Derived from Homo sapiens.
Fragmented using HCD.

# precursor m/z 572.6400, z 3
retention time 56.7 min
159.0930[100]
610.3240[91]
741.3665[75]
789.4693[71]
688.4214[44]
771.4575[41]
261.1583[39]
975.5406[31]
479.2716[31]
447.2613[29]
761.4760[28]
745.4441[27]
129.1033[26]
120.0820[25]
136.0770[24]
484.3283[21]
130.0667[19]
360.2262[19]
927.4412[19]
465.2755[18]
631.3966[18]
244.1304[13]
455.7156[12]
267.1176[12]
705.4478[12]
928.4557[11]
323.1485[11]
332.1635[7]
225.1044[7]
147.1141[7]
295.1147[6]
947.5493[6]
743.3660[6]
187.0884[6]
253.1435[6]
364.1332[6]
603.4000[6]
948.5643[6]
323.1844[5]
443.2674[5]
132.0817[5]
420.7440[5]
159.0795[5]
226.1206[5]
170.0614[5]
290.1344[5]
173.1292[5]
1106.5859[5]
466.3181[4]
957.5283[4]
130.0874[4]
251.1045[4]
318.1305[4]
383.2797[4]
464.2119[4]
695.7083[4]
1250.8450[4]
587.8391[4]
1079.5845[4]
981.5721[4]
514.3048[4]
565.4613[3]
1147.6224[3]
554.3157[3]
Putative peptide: RLITFGTWMYSVNK [high, 99%]
PTMs: none
Theoretical neutral mass: 1714.8865 Da
Precursor mass error: +6.8 ppm
Share of listed intensity explained: 80%
Bond coverage: 11 of 13
Protein's organism: Homo sapiens
Order taken from the database: R1-I3
Peak annotations:
159.0930[100] = immonium W
610.3240[91] = y5+
741.3665[75] = y6+
789.4693[71] = b7+
688.4214[44] = b6+
771.4575[41] = b7-H2O+
261.1583[39] = y2+
975.5406[31] = b8+
479.2716[31] = b8-H2O++
447.2613[29] = y4+
761.4760[28] = a7+
745.4441[27] = ?
129.1033[26] = y1-H2O+
120.0820[25] = immonium F
136.0770[24] = immonium Y
484.3283[21] = b4+
130.0667[19] = ?
360.2262[19] = y3+
927.4412[19] = y7+
465.2755[18] = ?
631.3966[18] = b5+
244.1304[13] = y2-NH3+
455.7156[12] = y7-NH3++
267.1176[12] = int MY-CO
705.4478[12] = ?
928.4557[11] = ?
323.1485[11] = ?
332.1635[7] = ?
225.1044[7] = ?
147.1141[7] = y1+
295.1147[6] = int MY
947.5493[6] = a8+
743.3660[6] = ?
187.0884[6] = ?
253.1435[6] = ?
364.1332[6] = ?
603.4000[6] = a5+
948.5643[6] = ?
323.1844[5] = ?
443.2674[5] = ?
132.0817[5] = ?
420.7440[5] = ?
159.0795[5] = int GT
226.1206[5] = ?
170.0614[5] = ?
290.1344[5] = int WM-CO
173.1292[5] = ?
1106.5859[5] = b9+
466.3181[4] = b4-H2O+
957.5283[4] = b8-H2O+
130.0874[4] = y1-NH3+
251.1045[4] = int YS
318.1305[4] = int WM
383.2797[4] = b3+
464.2119[4] = ?
695.7083[4] = ?
1250.8450[4] = ?
587.8391[4] = ?
1079.5845[4] = ?
981.5721[4] = ?
514.3048[4] = ?
565.4613[3] = ?
1147.6224[3] = ?
554.3157[3] = ?